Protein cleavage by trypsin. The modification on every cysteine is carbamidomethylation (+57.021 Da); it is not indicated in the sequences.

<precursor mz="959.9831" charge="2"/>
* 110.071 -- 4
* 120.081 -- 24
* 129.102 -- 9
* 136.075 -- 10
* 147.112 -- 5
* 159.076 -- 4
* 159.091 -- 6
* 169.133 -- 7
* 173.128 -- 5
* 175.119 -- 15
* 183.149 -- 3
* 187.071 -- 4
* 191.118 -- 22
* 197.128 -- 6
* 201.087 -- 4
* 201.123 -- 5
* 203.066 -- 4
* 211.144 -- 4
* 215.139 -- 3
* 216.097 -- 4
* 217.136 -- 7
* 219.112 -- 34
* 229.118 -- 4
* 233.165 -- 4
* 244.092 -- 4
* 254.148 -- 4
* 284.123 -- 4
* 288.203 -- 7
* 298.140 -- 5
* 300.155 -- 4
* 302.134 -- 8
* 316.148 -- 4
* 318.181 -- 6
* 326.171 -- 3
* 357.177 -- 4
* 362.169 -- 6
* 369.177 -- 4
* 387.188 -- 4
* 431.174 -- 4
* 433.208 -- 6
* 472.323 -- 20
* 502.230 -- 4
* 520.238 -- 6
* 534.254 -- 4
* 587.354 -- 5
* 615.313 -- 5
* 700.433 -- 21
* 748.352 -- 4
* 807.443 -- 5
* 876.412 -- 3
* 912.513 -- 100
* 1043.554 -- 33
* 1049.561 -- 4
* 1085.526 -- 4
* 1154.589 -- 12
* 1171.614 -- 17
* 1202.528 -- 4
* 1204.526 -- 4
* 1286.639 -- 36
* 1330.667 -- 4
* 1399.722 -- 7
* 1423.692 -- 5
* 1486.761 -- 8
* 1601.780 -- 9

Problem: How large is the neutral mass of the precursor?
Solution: Mass (neutral) 1917.952 Da, computed as (m/z − 1.00728) × 2.

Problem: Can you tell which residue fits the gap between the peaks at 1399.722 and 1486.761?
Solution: With a residue mass of 87.032, serine (S) matches the gap of 87.039.

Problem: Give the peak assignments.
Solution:
| m/z | ion |
|---|---|
| 175.119 | y1 +R |
| 288.203 | y2 +L |
| 472.323 | y4 +AI |
| 587.354 | y5 +D |
| 700.433 | y6 +L |
| 912.513 | y8 +PD |
| 1043.554 | y9 +M |
| 1171.614 | y10 +Q |
| 1286.639 | y11 +D |
| 1399.722 | y12 +L |
| 1486.761 | y13 +S |
| 1601.780 | y14 +D |
| 219.112 | b2 +AF |
| 318.181 | b3 +V |
| 433.208 | b4 +D |
| 520.238 | b5 +S |
| 748.352 | b7 +LD |
| 876.412 | b8 +Q |
| 1154.589 | y10-NH3 |
| 502.230 | b5-H2O |
| 615.313 | b6-H2O |
| 191.118 | a2 |
| 159.076 | internal-DA-CO |
| 173.128 | internal-SL-CO |
| 187.071 | internal-DA |
| 201.123 | internal-SL |
| 203.066 | internal-DS |
| 216.097 | internal-DQ-CO |
| 229.118 | internal-LD |
| 244.092 | internal-DQ |
| 284.123 | internal-VDS-H2O |
| 298.140 | internal-DSL-H2O |
| 300.155 | internal-LDA |
| 302.134 | internal-VDS |
| 316.148 | internal-DSL |
| 326.171 | internal-PDL |
| 357.177 | internal-LDQ |
| 362.169 | internal-FVD |
| 431.174 | internal-DSLD |
| 120.081 | Imm-F |

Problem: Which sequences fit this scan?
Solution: AFVDSLDQMPDLDAILR - 99%